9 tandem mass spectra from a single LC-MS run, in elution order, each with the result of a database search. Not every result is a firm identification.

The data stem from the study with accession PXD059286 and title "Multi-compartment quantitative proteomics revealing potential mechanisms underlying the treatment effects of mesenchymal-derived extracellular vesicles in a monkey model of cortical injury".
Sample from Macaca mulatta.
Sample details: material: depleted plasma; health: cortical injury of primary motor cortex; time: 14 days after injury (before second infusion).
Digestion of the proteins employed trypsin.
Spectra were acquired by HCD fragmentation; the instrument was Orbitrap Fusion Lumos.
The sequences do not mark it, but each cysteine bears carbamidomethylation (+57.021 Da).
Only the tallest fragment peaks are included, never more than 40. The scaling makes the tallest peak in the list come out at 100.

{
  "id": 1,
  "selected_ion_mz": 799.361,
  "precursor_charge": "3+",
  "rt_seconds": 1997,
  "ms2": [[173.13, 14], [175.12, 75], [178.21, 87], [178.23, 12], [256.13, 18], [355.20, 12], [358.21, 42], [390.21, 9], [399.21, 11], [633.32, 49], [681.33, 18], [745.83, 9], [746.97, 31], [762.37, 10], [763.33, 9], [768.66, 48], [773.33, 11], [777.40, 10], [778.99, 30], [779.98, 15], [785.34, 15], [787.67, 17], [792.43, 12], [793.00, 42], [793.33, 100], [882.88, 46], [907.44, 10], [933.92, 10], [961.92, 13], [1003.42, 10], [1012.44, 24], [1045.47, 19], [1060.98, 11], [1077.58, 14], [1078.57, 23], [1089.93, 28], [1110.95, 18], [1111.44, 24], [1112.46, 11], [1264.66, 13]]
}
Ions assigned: 175.12 is y1; 633.32 is y5; 882.88 is y14++; 1012.44 is y17++; 256.13 is b3-H2O; 961.92 is y16++; 355.20 is b4-H2O; 399.21 is y3; 762.37 is y6
Proposed peptides: {"ATTVTGTPCQEW[+31.9898]AAQEPHSHR": "35%"}

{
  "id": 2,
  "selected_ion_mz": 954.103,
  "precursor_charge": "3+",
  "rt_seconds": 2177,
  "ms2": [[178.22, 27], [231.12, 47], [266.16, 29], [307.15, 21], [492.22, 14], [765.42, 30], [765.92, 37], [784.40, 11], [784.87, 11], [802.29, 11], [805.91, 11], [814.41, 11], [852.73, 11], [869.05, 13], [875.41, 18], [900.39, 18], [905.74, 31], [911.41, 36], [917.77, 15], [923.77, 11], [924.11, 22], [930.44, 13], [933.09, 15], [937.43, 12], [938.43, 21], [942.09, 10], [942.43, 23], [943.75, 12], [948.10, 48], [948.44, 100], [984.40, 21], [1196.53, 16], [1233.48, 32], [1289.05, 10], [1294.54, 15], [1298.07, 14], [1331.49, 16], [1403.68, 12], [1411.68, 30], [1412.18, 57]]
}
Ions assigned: 948.44 is precursor-NH3+++; 948.10 is precursor-H2O+++; 765.92 is y13++ iso1; 911.41 is y22+++; 765.42 is y13++; 266.16 is b2; 307.15 is y2; 1331.49 is b10; 1196.53 is y20-NH3++; 1298.07 is y21++; 492.22 is y4; 814.41 is y14-NH3++; 1289.05 is y21-H2O++
Proposed peptides: {"KHWNECEPPDSRRPSEIVIGQCK, carrying a calcium ion in place of two protons (+37.947 Da) at an undetermined site": "40%"}

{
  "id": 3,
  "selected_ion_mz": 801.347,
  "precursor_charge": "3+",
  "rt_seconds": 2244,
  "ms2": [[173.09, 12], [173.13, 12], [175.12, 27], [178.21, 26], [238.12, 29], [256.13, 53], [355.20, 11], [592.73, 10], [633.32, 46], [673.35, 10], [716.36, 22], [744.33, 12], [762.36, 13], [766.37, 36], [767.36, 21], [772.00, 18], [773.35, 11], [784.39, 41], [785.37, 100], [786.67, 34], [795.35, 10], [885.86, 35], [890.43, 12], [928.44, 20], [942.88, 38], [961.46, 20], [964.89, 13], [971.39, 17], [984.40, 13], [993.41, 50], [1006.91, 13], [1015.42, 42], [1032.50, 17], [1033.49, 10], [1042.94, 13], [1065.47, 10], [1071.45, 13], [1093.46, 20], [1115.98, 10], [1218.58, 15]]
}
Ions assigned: 256.13 is b3-H2O; 993.41 is b18-H2O++; 633.32 is y5; 1015.42 is y17++; 885.86 is y14++; 175.12 is y1; 961.46 is y8; 1032.50 is y9; 1218.58 is y10; 964.89 is y16++; 762.36 is y6; 1006.91 is y17-NH3++; 890.43 is y7; 173.09 is b2; 355.20 is b4-H2O; 795.35 is precursor-H2O+++
Proposed peptides: {"ATTVTGTPCQEWAAQEPHSHR and a calcium ion in place of two protons (+37.947 Da), position not fixed by the fragments": "90%"}
Source protein: Plasminogen (PLG, P12545) | Protein positions: 494-514

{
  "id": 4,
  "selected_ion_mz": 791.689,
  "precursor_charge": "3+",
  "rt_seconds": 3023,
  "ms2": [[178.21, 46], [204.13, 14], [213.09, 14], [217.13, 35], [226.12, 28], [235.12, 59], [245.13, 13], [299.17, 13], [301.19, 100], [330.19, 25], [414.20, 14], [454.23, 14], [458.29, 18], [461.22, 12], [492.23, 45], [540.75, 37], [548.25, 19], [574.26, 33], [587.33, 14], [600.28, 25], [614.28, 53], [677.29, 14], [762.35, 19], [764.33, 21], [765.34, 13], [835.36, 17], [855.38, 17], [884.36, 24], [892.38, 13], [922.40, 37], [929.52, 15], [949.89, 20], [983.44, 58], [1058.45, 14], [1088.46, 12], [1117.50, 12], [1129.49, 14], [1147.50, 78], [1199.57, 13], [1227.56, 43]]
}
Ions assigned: 301.19 is y3; 1147.50 is y11; 235.12 is b2; 922.40 is y9; 217.13 is PF-CO internal; 574.26 is y11++; 226.12 is QP internal; 330.19 is b3-H2O; 764.33 is y7; 548.25 is y5; 458.29 is b4-H2O; 835.36 is y8; 204.13 is y2; 1129.49 is y11-H2O; 677.29 is y6; 245.13 is PF internal; 461.22 is y4
Proposed peptides: {"HPLKPDIQPFPQSASESCPGK plus an iron(III) ion in place of three protons (+52.911 Da), site not determined": "90%"}

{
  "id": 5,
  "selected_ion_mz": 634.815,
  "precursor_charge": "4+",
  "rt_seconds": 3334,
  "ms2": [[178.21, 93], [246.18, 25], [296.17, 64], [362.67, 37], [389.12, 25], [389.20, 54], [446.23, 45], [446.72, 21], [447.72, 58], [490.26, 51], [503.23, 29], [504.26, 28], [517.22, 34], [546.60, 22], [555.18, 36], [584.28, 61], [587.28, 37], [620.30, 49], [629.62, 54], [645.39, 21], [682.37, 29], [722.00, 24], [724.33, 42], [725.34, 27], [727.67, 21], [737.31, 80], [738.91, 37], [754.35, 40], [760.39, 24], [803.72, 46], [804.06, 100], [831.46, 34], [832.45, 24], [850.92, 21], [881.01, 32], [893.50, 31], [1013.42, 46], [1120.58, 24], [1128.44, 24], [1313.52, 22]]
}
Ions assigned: no ion series assigned
Proposed peptides: unknown

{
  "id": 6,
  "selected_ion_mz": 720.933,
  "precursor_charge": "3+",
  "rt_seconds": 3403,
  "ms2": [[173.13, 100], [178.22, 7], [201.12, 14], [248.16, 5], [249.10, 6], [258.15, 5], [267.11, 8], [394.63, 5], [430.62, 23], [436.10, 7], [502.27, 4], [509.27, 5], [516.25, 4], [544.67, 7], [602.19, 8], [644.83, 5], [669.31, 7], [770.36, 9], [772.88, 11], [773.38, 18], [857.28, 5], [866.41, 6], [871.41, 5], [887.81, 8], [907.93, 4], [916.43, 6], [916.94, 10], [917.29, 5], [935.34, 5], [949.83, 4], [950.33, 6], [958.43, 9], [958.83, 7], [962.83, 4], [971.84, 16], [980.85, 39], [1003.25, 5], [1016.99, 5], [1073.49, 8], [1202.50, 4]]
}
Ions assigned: 173.13 is a2; 980.85 is y16++; 971.84 is y16-H2O++; 201.12 is b2; 958.43 is y8; 770.36 is y6; 887.81 is y14++; 669.31 is y5; 258.15 is b3; 871.41 is y7; 248.16 is y2; 509.27 is y4; 1202.50 is y10
Proposed peptides: {"SLGECCDVEDSTTCFNTK, carrying a calcium ion in place of two protons (+37.947 Da) at an undetermined site": "90%"}
Source protein: Vitamin D-binding protein (GC, F6WR51) | Protein positions: 387-404

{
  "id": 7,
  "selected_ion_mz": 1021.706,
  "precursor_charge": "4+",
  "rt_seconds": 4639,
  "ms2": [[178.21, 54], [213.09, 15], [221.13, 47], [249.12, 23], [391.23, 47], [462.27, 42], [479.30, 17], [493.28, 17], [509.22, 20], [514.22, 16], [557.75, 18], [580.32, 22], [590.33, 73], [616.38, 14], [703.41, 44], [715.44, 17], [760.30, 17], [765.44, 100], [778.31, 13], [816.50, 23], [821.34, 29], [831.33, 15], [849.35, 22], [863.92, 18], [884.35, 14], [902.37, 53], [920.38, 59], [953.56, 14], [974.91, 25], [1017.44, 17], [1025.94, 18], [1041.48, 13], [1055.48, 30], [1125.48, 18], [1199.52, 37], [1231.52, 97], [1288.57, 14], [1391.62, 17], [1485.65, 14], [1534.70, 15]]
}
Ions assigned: 765.44 is y7; 1231.52 is y22++; 590.33 is PPPVAQ internal; 920.38 is b10; 902.37 is b10-H2O; 391.23 is PPPV internal; 462.27 is PPPVA internal; 1199.52 is y22-CH4SO++; 1055.48 is y29+++; 821.34 is y22+++; 974.91 is y17++; 580.32 is y5; 849.35 is b9; 1125.48 is y20++; 1391.62 is y12; 1017.44 is b11; 493.28 is PPVAQ internal; 760.30 is b8-H2O; 514.22 is PDAET internal; 213.09 is PD internal; 831.33 is b9-H2O; 1485.65 is y27++; 778.31 is b8
Proposed peptides: {"CSGTEGSVAAPPPVAQLPDAETPSEEDCM[+15.9949]FGN[+0.9840]GKGYRGK": "85%"}
Share of listed intensity explained: 67% | Source protein: Plasminogen (PLG, P12545) | Protein positions: 454-492

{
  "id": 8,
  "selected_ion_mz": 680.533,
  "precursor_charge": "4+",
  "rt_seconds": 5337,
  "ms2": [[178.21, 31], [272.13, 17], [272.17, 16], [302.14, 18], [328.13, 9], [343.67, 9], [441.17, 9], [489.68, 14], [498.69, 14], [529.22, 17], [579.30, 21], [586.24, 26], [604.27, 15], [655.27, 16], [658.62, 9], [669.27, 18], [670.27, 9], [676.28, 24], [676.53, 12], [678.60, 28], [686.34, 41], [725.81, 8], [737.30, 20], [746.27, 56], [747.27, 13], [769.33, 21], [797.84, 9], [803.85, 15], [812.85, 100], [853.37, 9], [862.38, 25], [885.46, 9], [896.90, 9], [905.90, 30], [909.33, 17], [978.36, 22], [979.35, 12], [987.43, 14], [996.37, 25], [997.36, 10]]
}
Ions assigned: 812.85 is y14++; 746.27 is b6; 686.34 is y5; 905.90 is y16++; 586.24 is b5; 996.37 is b8; 862.38 is y15++; 676.28 is y11++; 978.36 is b8-H2O; 769.33 is y13++; 909.33 is b7; 272.13 is b2; 529.22 is b4; 803.85 is y14-H2O++; 489.68 is b8-H2O++; 987.43 is y17++; 498.69 is b8++; 853.37 is y15-H2O++; 343.67 is y5++; 896.90 is y16-H2O++; 725.81 is y12++
Proposed peptides: {"RDPCGCYSVSSVLPGCAEPWNNR + a calcium ion in place of two protons (+37.947 Da) (site open)": "90%"}

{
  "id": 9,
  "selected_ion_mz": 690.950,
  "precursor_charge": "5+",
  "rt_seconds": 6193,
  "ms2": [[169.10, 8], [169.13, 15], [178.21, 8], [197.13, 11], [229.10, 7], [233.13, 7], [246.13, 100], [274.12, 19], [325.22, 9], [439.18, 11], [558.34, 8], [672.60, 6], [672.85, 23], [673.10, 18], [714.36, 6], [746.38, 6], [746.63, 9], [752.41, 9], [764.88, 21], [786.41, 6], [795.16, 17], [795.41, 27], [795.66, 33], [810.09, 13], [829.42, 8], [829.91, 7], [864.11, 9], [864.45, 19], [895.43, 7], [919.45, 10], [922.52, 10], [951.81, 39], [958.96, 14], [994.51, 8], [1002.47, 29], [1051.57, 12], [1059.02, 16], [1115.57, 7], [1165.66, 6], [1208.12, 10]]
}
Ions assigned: 246.13 is a2; 951.81 is y25+++; 1002.47 is y17++; 764.88 is y12++; 274.12 is b2; 1059.02 is y18++; 169.13 is PV-CO internal; 958.96 is y16++; 197.13 is PV internal; 439.18 is PPEN[+0.9840] internal; 919.45 is y24+++; 1208.12 is y21++; 325.22 is PVK internal; 994.51 is y26+++; 558.34 is y5; 1115.57 is y19++
Proposed peptides: {"CLPVKPPEN[+0.9840]GKIISGAMEPDREYYFGQVVR": "75%"}